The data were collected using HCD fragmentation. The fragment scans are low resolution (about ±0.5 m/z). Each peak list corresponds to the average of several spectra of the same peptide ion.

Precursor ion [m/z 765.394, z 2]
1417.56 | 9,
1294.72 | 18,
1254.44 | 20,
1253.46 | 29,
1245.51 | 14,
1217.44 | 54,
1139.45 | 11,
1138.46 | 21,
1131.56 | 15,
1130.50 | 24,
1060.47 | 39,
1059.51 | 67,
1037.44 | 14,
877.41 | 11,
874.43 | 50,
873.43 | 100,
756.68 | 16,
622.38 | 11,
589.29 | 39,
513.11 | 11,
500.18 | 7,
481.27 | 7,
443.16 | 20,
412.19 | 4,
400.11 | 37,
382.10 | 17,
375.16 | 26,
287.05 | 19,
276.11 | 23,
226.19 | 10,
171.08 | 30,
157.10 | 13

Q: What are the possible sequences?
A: LGNDASVGQVVDVEK [0.99]

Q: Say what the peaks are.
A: 171.08 b2 | 276.11 y2 | 375.16 y3 | 382.10 b4-18 | 400.11 b4 | 443.16 a5 | 589.29 y5 | 873.43 y8 | 874.43 y8 isotope | 1059.51 y10 | 1060.47 y10 isotope | 1130.50 y11 | 1131.56 y11 isotope | 1138.46 b12-17 | 1139.45 b12-17 isotope | 1245.51 y12